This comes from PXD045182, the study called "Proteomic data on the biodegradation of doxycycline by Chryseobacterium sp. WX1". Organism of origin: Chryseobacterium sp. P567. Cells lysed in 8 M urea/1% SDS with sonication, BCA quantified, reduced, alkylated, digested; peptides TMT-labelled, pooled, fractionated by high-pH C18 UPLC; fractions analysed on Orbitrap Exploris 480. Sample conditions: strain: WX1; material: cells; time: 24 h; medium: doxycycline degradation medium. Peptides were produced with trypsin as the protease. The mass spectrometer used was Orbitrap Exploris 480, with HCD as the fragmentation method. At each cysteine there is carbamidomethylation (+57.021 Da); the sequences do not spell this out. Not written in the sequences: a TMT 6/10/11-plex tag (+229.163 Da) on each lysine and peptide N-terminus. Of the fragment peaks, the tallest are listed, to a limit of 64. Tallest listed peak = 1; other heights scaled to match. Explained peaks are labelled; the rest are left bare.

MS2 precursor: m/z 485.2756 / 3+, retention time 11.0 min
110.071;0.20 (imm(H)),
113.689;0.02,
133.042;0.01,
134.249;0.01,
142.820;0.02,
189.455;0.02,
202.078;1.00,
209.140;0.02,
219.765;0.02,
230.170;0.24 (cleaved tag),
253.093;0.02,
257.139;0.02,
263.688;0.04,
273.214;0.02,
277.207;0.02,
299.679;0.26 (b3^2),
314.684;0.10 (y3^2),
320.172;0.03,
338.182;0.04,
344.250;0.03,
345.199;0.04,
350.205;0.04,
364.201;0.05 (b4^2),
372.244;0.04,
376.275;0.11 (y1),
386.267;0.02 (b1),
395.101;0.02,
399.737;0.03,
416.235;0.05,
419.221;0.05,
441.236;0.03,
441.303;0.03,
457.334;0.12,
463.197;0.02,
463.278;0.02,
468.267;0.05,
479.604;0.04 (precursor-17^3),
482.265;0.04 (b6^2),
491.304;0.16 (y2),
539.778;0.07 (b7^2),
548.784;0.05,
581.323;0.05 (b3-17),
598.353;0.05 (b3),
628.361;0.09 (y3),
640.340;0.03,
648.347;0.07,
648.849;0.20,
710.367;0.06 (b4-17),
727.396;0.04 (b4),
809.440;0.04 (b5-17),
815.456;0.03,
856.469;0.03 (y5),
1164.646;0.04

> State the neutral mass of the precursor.
The expression (m/z − 1.00728) × 3 evaluates to 1452.805 Da.

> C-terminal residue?
Lysine, K.

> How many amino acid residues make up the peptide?
Peptide length = 8 residues.

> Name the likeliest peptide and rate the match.
RPDEVHDK
Posterior probability: 0.99

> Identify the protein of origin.
Large ribosomal subunit assembly factor BipA (typA, A0A411DHI4, Chryseobacterium indologenes), residues 135 to 142.

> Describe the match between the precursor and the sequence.
Computed m/z 485.2770, giving -2.8 ppm error.

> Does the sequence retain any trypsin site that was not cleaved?
No, none.

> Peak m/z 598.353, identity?
m/z 598.353 corresponds to b3, i.e. the first 3 residues (RPD), charge 1+.